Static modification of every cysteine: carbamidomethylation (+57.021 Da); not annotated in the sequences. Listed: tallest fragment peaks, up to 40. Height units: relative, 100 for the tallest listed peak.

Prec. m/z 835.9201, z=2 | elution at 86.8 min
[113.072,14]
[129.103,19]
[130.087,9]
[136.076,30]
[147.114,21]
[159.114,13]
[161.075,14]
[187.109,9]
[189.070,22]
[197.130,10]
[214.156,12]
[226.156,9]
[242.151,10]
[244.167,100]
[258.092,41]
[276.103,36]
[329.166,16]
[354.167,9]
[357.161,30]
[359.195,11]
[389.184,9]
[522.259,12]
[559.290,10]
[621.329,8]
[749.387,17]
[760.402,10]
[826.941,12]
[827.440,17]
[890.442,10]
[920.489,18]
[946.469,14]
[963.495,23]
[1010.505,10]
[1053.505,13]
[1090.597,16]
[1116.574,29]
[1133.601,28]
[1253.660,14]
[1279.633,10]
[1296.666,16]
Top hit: GMSVYGLGRQ(+0.98)VYDPK (80%); else GMSVYGLGR(+0.98)QVYDPK (20%)
Taxon: Homo sapiens
Observed mass: 1669.826 Da
Matched peaks (first sequence):
y1: 147.114
y2: 244.167
y3: 359.195
y4: 522.259
y5: 621.329
y8: 963.495
y10: 1133.601
y11: 1296.666
b2: 189.070
b3: 276.103
y1-H2O: 129.103
y1-NH3: 130.087
y2-H2O: 226.156
y8-NH3: 946.469
y10-NH3: 1116.574
y11-NH3: 1279.633
b3-H2O: 258.092
b4-H2O: 357.161
a2: 161.075
int SV-CO: 159.114
int SV: 187.109
imm Y: 136.076

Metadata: Source organism: Homo sapiens. Conditions of this sample: material: saliva; clinical group: healthy. Peptides were generated by digestion with trypsin. Spectra were acquired by HCD fragmentation.